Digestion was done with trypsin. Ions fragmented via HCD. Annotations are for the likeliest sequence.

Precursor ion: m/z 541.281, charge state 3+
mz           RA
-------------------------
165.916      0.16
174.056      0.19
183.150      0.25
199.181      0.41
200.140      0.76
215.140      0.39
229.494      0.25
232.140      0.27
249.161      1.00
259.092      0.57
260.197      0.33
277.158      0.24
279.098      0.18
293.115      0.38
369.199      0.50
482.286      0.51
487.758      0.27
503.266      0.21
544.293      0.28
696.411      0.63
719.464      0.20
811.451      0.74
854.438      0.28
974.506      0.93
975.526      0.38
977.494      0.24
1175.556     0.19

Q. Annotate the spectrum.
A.
- y2, 232.14
- y3, 369.20
- y4, 482.29
- y6, 696.41
- y7, 811.45
- y8, 974.51
- y8++, 487.76
- y9++, 544.29
- b2, 277.16
- a2, 249.16
- TL internal, 215.14
- EE internal, 259.09
- YD internal, 279.10
- YE internal, 293.12

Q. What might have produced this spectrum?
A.
1. LYEEIYDTLLHGR - almost certain

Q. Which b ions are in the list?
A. b2.

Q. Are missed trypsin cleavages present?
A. Zero.

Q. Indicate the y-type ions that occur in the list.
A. y2, y3, y4, y6, y7, y8 and y9.